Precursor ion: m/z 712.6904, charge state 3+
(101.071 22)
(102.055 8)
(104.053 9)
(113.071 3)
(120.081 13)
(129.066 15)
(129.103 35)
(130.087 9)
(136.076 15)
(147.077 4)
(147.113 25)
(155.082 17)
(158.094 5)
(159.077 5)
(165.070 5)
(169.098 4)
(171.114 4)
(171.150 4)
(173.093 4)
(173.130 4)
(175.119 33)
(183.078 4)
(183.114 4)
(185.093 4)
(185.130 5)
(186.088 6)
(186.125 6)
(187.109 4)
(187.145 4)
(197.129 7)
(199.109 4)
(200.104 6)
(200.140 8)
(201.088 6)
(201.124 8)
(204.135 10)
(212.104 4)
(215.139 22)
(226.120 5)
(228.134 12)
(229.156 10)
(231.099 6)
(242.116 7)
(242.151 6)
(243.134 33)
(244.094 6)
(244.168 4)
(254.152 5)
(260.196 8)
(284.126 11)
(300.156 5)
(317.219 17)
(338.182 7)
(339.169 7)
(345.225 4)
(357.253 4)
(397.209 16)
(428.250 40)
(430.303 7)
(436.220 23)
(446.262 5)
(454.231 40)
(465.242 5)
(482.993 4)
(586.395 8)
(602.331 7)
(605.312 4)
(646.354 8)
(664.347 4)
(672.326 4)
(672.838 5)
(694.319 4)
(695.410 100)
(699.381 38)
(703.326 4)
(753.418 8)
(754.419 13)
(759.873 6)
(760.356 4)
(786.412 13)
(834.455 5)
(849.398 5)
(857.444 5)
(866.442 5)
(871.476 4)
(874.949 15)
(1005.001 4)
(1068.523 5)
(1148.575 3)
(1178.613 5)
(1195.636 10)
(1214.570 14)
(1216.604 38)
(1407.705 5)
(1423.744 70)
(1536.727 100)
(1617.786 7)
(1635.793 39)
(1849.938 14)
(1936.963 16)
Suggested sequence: GAASTLVPGVSETSASPGSPSVR plus a sodium ion in place of a proton (+21.982 Da), site not determined - 90%
Source protein: Helicase SRCAP (SRCAP, Q6ZRS2) | Location: 2772-2794 | Species: Homo sapiens
Interpreted peaks: a2 101.071; b2 129.066; y1-17 158.094; y1 175.119; b3 200.104; SPG internal 242.116; VPG internal 254.152; PGSP internal 339.169; y6 602.331; y7 699.381; b9 754.419; y16-18^2 759.873; y16-17^2 760.356; y8 786.412; y9 857.444; y18-17^2 866.442; y18^2 874.949; y16 1536.727; y17-18 1617.786; y17 1635.793; y19 1849.938; y20 1936.963

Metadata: The specimen is from Homo sapiens. The study maps chromatin-bound STAG1 (SA1) interaction partners in HCT116 cells with and without acute auxin-induced RAD21 (cohesin) degradation. SA1 immunoprecipitations from untreated, auxin-treated, control siRNA and SA1 siRNA cells, plus IgG mock pulldowns, were compared by label-free quantification in three biological replicates. Digestion was done with trypsin. MS used: Q Exactive. Fragment m/z values are singly charged equivalents where a charge could be assigned, and as recorded otherwise.